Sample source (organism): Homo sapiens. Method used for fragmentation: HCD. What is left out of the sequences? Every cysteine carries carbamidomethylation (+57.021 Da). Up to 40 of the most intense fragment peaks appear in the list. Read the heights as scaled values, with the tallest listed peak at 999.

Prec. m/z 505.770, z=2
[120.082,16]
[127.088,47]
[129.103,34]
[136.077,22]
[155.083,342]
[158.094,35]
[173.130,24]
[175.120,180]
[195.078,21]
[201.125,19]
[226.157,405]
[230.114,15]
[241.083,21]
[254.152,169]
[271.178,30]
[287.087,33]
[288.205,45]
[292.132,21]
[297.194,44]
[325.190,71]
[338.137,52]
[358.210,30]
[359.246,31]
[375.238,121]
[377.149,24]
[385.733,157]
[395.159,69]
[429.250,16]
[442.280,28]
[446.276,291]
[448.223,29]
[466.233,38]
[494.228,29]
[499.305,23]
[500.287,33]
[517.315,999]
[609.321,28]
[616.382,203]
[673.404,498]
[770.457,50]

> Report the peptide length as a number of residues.
Residue count: 10.

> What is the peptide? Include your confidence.
[-17.0265]-QEPGVAASLR
Probability correct: 99%
Competing matches: none

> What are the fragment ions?
517.315 y5+
673.404 y7+
155.083 int. PG
446.276 y4+
616.382 y6+
175.120 y1+
254.152 int. PGV
385.733 y8++
375.238 y3+
325.190 int. PGVA
395.159 b4+
338.137 b3+
770.457 y8+
127.088 int. PG-CO
288.205 y2+
466.233 a5+
158.094 y1-NH3+
500.287 y5-NH3+
271.178 y2-NH3+
358.210 y3-NH3+
494.228 b5+
173.130 int. SL-CO
377.149 b4-H2O+
499.305 y5-H2O+
241.083 b2+
201.125 int. SL
429.250 y4-NH3+
230.114 int. AAS